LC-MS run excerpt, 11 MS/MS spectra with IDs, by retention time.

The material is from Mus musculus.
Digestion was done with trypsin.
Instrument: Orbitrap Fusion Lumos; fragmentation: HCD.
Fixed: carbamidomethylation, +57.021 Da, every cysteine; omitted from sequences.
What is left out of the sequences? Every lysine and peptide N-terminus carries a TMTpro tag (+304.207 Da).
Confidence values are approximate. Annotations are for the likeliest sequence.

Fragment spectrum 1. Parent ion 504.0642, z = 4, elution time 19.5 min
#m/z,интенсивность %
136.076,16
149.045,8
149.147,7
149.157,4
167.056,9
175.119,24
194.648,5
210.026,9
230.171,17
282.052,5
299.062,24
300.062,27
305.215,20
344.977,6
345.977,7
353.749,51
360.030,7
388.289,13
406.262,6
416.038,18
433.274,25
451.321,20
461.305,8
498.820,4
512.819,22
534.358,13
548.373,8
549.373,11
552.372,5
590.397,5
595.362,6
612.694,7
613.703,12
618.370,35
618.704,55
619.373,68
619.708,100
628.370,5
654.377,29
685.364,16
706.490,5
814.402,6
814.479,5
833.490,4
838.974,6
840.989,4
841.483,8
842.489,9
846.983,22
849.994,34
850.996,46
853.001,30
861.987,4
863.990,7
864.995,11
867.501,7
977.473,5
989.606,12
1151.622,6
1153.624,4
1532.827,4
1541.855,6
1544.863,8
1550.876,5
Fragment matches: 175.12 (y1); 706.49 (y3); 353.75 (y3 2+); 989.61 (y6); 406.26 (b1); 512.82 (b4 2+); 654.38 (b7 2+); 590.40 (y2-NH3); 305.22 (tag ion)
Plausible peptides:
- TEGKPADVKR | high
Elemental formula: C70[13C]21H156N18[15N]6O25; Precursor mass error: +3.8 ppm; Share of listed intensity explained: 17%; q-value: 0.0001; Source protein: Microtubule-associated protein 4 (Map4, P27546); Position in protein: 812-821; Observed mass: 2012.228 Da

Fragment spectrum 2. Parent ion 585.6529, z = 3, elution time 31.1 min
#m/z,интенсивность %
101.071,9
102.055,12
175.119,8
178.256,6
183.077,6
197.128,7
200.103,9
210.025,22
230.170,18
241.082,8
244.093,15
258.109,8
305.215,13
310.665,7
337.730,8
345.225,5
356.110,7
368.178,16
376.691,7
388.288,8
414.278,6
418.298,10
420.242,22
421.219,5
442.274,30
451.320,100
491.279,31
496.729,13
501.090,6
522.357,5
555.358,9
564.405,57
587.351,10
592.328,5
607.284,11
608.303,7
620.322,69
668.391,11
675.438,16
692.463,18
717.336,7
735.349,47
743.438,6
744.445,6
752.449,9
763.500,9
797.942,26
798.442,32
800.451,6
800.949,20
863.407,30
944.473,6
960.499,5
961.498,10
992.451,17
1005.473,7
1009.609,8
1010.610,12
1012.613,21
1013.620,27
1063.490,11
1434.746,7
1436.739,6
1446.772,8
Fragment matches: 451.32 (y1); 564.41 (y2); 692.46 (y3); 763.50 (y4); 420.24 (b1); 491.28 (b2); 620.32 (b3); 735.35 (b4); 863.41 (b5); 992.45 (b6); 1063.49 (b7); 675.44 (y3-NH3); 717.34 (b4-H2O); 592.33 (a3); 200.10 (AQ internal); 244.09 (DQ internal); 258.11 (QE internal); 101.07 (immonium Q); 102.06 (immonium E); 305.22 (tag ion)
Plausible peptides:
- DAEDQEAQLK | very high
Elemental formula: C62[13C]14H125N15[15N]4O27; Precursor mass error: +1.4 ppm; Share of listed intensity explained: 51%; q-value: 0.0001; Source protein: Nuclear migration protein nudC (Nudc, O35685); Position in protein: 124-133; Observed mass: 1753.937 Da

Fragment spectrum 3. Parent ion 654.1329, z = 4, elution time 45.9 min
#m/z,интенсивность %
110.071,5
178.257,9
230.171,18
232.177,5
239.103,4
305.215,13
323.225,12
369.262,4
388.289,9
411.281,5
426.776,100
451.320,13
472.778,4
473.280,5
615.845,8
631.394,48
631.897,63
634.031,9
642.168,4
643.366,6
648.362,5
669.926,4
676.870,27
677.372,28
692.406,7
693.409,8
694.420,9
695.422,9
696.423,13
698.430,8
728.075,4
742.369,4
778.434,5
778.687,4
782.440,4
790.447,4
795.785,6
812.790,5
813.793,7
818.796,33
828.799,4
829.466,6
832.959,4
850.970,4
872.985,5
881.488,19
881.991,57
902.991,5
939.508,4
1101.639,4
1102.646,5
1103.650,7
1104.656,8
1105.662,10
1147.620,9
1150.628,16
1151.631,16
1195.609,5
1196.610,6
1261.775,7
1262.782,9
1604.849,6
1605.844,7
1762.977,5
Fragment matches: 451.32 (y1); 411.28 (y4 2+); 1261.78 (y8); 631.39 (y8 2+); 832.96 (y12 2+); 881.49 (y13 2+); 369.26 (b1 2+); 426.78 (b2 2+); 676.87 (b7 2+); 305.22 (tag ion); 631.90 (y8 2+ isotope); 677.37 (b7 2+ isotope); 1262.78 (y8 isotope)
Plausible peptides:
- KDPSSNDPLTETIRK | high
Elemental formula: C95[13C]21H196N24[15N]6O36; Precursor mass error: +2.7 ppm; Share of listed intensity explained: 45%; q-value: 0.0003; Source protein: Murinoglobulin-1 (Mug1, P28665); Position in protein: 721-735; Observed mass: 2612.502 Da

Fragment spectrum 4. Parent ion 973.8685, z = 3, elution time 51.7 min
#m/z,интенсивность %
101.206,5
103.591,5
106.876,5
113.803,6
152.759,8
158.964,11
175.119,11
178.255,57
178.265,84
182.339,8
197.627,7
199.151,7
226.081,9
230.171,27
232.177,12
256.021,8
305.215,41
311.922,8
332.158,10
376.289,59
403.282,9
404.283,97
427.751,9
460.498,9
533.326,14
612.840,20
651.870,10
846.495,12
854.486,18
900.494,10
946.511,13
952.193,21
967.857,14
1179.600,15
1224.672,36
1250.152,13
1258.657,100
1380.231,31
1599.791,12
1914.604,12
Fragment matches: 175.12 (y1); 854.49 (y4); 427.75 (y4 2+); 1224.67 (y8); 612.84 (y8 2+); 1599.79 (y11); 1258.66 (y17 2+); 404.28 (b1); 1250.15 (y17-NH3 2+); 376.29 (a1); 967.86 (prec-H2O 3+); 305.22 (tag ion)
Plausible peptides:
- VPQSTKAEMDAAVESCKR | high
Elemental formula: C105[13C]21H214N28[15N]6O39S2; Precursor mass error: +2.1 ppm; Share of listed intensity explained: 50%; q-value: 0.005; Source protein: Methylmalonate-semialdehyde/malonate-semialdehyde dehydrogenase [acylating], mitochondrial (Aldh6a1, Q9EQ20); Position in protein: 71-88; Observed mass: 2918.584 Da

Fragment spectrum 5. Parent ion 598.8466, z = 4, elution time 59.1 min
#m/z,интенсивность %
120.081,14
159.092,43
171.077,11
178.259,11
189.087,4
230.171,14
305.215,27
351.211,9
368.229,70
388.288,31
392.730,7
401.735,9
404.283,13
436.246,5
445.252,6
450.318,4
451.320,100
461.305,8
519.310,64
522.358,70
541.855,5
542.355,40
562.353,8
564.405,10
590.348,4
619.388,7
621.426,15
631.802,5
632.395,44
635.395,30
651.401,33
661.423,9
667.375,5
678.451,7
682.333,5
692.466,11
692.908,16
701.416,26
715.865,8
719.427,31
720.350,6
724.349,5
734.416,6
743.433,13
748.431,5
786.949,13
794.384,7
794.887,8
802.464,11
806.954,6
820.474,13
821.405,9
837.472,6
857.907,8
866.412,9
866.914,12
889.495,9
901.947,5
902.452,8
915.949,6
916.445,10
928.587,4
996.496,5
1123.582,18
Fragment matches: 451.32 (y1); 522.36 (y2); 651.40 (y3); 542.36 (y4 2+); 635.40 (y5 2+); 692.91 (y6 2+); 743.43 (y7 2+); 786.95 (y8 2+); 837.47 (y9 2+); 404.28 (b1); 519.31 (b2); 632.40 (b3); 719.43 (b4); 820.47 (b5); 1123.58 (b8); 701.42 (b4-H2O); 802.46 (b5-H2O); 889.50 (b6-H2O); 171.08 (ST-H2O internal); 189.09 (ST internal); 562.35 (KE internal); 619.39 (WK internal); 734.42 (DWK internal); 748.43 (WKE internal); 159.09 (immonium W); 305.22 (tag ion)
Plausible peptides:
- VDLSTSTDWKEAK | very high
Elemental formula: C88[13C]21H177N19[15N]6O33; Precursor mass error: +4.4 ppm; Share of listed intensity explained: 63%; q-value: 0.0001; Source protein: ADP-ribose glycohydrolase MACROD1 (Macrod1, Q922B1); Position in protein: 85-97; Observed mass: 2391.357 Da

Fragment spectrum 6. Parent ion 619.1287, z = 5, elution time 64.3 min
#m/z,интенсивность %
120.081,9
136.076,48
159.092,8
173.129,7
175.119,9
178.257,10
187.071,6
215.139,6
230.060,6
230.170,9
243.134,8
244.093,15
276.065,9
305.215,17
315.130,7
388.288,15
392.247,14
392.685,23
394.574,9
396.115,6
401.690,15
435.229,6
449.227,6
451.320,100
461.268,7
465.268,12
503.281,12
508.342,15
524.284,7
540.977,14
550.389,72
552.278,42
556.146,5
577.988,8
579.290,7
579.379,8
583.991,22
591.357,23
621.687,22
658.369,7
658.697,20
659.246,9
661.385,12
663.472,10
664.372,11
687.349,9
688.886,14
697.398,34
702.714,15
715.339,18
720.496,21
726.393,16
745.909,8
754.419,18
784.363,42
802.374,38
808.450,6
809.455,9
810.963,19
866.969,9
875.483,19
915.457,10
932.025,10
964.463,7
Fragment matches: 175.12 (y1); 591.36 (y7 2+); 394.57 (y7 3+); 697.40 (y9 2+); 465.27 (y9 3+); 754.42 (y10 2+); 503.28 (y10 3+); 810.96 (y11 2+); 540.98 (y11 3+); 875.48 (y12 2+); 583.99 (y12 3+); 932.03 (y13 2+); 621.69 (y13 3+); 664.37 (y14 3+); 702.71 (y15 3+); 726.39 (y16 3+); 392.25 (b1); 552.28 (b2); 715.34 (b3); 802.37 (b4); 915.46 (b5); 688.89 (y9-NH3 2+); 745.91 (y10-NH3 2+); 866.97 (y12-NH3 2+); 784.36 (b4-H2O); 524.28 (a2); 687.35 (a3); 187.07 (AD internal); 215.14 (LE-CO internal); 243.13 (LE internal); 244.09 (DQ internal); 315.13 (ADQ internal); 120.08 (immonium F); 136.08 (immonium Y); 305.22 (tag ion)
Plausible peptides:
- SCYSLADQLELNPDFSRPSKR | very high
Elemental formula: C122[13C]14H217N33[15N]4O42S; Precursor mass error: +0.6 ppm; Share of listed intensity explained: 57%; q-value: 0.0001; Source protein: Glycogen debranching enzyme (Agl, F8VPN4); Position in protein: 171-191; Observed mass: 3090.607 Da

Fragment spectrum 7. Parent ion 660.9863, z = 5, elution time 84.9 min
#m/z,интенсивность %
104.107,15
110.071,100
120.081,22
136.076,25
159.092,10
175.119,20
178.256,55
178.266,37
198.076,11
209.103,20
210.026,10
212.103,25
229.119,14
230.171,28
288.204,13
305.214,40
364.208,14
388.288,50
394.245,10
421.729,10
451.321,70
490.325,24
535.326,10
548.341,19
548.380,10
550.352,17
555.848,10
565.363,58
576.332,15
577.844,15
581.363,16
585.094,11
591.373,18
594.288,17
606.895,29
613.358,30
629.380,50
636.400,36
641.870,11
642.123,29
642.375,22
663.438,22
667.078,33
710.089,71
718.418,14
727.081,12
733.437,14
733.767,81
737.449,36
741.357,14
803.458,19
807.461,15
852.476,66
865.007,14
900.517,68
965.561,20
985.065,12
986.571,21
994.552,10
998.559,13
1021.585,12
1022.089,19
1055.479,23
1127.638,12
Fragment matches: 451.32 (y1); 565.36 (y2); 636.40 (y3); 737.45 (y4); 852.48 (y5); 965.56 (y6); 490.33 (b3 2+); 555.85 (b4 2+); 613.36 (b5 2+); 629.38 (b8 3+); 667.08 (b9 3+); 710.09 (b10 3+); 733.77 (b11 3+); 548.34 (y2-NH3); 209.10 (AH internal); 229.12 (DL internal); 110.07 (immonium H); 305.21 (tag ion)
Plausible peptides:
- KLEMDLKDLEAHIDTANK | very high
Elemental formula: C121[13C]28H250N28[15N]8O43S; Precursor mass error: +1.4 ppm; Share of listed intensity explained: 47%; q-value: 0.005; Source protein: Myosin-9 (Myh9, Q8VDD5); Position in protein: 1614-1631; Observed mass: 3299.895 Da

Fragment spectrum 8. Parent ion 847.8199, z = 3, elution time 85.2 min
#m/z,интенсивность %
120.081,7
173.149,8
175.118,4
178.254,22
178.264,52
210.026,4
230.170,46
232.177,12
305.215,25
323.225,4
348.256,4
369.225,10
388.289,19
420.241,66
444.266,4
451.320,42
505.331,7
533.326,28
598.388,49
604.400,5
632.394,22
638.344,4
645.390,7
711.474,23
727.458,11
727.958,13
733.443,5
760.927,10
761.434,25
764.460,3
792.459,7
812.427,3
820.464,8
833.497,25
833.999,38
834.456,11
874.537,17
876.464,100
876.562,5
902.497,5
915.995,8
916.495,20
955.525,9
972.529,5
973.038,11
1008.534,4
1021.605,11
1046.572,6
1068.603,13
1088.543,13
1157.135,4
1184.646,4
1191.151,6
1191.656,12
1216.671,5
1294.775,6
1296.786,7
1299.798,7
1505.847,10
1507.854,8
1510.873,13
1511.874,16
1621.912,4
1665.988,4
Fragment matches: 451.32 (y1); 598.39 (y2); 711.47 (y3); 874.54 (y4); 1021.61 (y5); 727.46 (y6 2+); 1665.99 (y8); 833.50 (y8 2+); 955.53 (y10 2+); 420.24 (b1); 533.33 (b2); 632.39 (b3); 761.43 (b4); 876.46 (b5); 1088.54 (b7); 760.93 (b8 2+); 834.46 (b9 2+); 916.00 (b10 2+); 972.53 (b11 2+); 505.33 (a2); 604.40 (a3); 733.44 (a4); 645.39 (PDK internal); 792.46 (PDKF internal); 1068.60 (PDKFYI internal); 120.08 (immonium F); 305.22 (tag ion); 727.96 (y6 2+ isotope); 834.00 (y8 2+ isotope)
Plausible peptides:
- DIVEDPDKFYIFK | very high
Elemental formula: C102[13C]21H188N18[15N]6O32; Precursor mass error: +1.2 ppm; Share of listed intensity explained: 63%; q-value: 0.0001; Source protein: Sarcalumenin (Srl, Q7TQ48); Position in protein: 369-381; Observed mass: 2540.438 Da

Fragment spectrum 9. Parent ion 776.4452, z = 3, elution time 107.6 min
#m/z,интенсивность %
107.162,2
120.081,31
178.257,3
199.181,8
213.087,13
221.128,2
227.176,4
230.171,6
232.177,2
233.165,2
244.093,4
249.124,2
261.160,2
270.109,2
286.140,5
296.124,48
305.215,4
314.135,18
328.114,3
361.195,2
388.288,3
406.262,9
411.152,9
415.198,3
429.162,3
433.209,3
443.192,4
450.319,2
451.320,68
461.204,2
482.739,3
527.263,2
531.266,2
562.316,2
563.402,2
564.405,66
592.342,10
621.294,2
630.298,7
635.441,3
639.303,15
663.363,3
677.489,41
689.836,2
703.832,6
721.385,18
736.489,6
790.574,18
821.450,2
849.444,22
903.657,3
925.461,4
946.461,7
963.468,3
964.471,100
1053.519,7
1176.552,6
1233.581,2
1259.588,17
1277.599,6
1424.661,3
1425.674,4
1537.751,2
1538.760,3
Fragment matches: 451.32 (y1); 564.41 (y2); 677.49 (y3); 790.57 (y4); 903.66 (y5); 406.26 (b1); 592.34 (b2); 721.39 (b3); 849.44 (b4); 964.47 (b5); 1176.55 (b7); 1277.60 (b8); 1424.66 (b9); 1537.75 (b10); 946.46 (b5-H2O); 1259.59 (b8-H2O); 821.45 (a4); 199.18 (LI-CO internal); 213.09 (DP internal); 221.13 (TF-CO internal); 227.18 (LI internal); 233.17 (FL-CO internal); 244.09 (QD internal); 249.12 (TF internal); 261.16 (FL internal); 296.12 (PDT-H2O internal); 314.14 (PDT internal); 328.11 (DPD internal); 429.16 (DPDT internal); 461.20 (PDTF internal); 120.08 (immonium F); 305.22 (tag ion); 1425.67 (b9 isotope); 1538.76 (b10 isotope)
Plausible peptides:
- TWEQDPDTFLIIIK | very high
Elemental formula: C97[13C]14H173N19[15N]4O30; Precursor mass error: +2.9 ppm; Share of listed intensity explained: 82%; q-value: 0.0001; Source protein: 3-hydroxyisobutyryl-CoA hydrolase, mitochondrial (Hibch, Q8QZS1); Position in protein: 73-86; Observed mass: 2326.314 Da

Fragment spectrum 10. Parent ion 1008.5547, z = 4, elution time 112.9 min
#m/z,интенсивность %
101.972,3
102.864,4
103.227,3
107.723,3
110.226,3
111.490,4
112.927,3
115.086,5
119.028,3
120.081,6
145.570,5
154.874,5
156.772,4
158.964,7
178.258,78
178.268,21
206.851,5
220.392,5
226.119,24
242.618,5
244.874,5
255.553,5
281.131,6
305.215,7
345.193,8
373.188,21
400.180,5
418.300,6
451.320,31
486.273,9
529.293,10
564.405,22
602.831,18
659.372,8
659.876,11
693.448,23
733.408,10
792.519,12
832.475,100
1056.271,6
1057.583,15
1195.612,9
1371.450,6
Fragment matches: 451.32 (y1); 564.41 (y2); 693.45 (y3); 792.52 (y4); 418.30 (b1); 733.41 (b4); 832.48 (b5); 1057.58 (b7); 226.12 (PQ internal); 373.19 (PQF internal); 486.27 (PQFL internal); 120.08 (immonium F); 305.22 (tag ion)
Plausible peptides:
- IEEGVPQFLVLISSGKSDDEVDDSAVELK | high
Elemental formula: C160[13C]21H295N35[15N]6O60; Precursor mass error: +1.9 ppm; Share of listed intensity explained: 52%; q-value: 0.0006; Source protein: Collagen alpha-3(VI) chain (Col6a3, E9PWQ3); Position in protein: 1329-1357; Observed mass: 4030.190 Da

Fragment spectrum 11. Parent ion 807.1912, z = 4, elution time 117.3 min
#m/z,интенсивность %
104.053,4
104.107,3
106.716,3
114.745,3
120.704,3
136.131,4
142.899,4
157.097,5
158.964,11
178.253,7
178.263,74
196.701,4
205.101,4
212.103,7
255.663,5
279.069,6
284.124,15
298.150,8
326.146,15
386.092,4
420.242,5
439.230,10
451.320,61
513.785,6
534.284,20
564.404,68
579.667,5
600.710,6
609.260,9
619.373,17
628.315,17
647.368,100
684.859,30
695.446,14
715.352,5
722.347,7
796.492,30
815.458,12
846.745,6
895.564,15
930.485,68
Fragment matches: 451.32 (y1); 564.40 (y2); 695.45 (y3); 796.49 (y4); 895.56 (y5); 420.24 (b1); 534.28 (b3); 647.37 (b4); 815.46 (b6); 930.49 (b7); 619.37 (a4); 212.10 (PN internal); 284.12 (PAD internal); 326.15 (PNN internal); 439.23 (PNNI internal); 609.26 (PADPNN internal); 104.05 (immonium M)
Plausible peptides:
- DGGIPADPNNIFLSTGASDAIVTMLK | high
Elemental formula: C130[13C]14H235N31[15N]4O45S; Precursor mass error: +3.4 ppm; Share of listed intensity explained: 67%; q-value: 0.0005; Source protein: Alanine aminotransferase 1 (Gpt, Q8QZR5); Position in protein: 144-169; Observed mass: 3224.736 Da